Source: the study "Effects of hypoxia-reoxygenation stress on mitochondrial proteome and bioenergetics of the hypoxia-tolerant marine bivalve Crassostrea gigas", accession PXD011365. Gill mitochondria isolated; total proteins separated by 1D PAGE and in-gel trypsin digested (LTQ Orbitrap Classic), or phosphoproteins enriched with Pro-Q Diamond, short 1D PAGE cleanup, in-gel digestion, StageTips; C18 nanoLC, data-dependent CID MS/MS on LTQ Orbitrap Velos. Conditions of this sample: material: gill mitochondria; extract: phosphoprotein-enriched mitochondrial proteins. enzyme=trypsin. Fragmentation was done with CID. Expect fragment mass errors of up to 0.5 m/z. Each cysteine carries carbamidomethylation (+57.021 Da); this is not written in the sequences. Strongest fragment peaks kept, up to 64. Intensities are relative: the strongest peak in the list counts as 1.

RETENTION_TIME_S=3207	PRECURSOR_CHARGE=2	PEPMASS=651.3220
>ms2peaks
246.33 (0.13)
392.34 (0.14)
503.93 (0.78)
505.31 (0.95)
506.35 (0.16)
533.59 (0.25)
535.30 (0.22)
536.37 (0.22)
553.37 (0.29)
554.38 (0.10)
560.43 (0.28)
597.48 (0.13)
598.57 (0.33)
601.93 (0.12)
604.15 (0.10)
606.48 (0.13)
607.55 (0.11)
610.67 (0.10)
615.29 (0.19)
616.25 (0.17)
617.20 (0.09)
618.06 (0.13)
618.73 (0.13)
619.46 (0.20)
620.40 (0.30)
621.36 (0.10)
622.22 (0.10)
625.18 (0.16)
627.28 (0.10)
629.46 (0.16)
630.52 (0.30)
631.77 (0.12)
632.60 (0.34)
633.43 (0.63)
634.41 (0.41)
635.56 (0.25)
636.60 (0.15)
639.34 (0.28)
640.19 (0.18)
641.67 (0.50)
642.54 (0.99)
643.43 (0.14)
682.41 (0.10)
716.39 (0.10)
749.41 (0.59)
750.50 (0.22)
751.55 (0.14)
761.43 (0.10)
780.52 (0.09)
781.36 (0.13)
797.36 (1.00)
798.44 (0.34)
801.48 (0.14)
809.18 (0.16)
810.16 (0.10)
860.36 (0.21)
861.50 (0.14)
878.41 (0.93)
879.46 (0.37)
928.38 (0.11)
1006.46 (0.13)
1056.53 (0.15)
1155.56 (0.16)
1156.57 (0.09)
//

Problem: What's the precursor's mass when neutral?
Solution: That works out to 1300.629 Da: (m/z − 1.00728) × 2.

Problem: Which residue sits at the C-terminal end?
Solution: That is lysine (K).

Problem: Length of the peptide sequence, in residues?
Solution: It has 11 residues.

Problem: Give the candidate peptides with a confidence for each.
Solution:
1) [-17.0265]-QAIKEEDMQVK - high, 99%

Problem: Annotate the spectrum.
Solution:
y2	246.33
y8++	503.93
y4	505.31
y4 13C	506.35
b5-H2O	535.30
b5-NH3	536.37
b5	553.37
b5 13C	554.38
y9++	560.43
y5	620.40
y5 13C	621.36
p-H2O++	642.54
b6	682.41
y6	749.41
y6 13C	750.50
b7	797.36
b7 13C	798.44
y7	878.41
y7 13C	879.46
b8	928.38
y8	1006.46
b9	1056.53
b10	1155.56
b10 13C	1156.57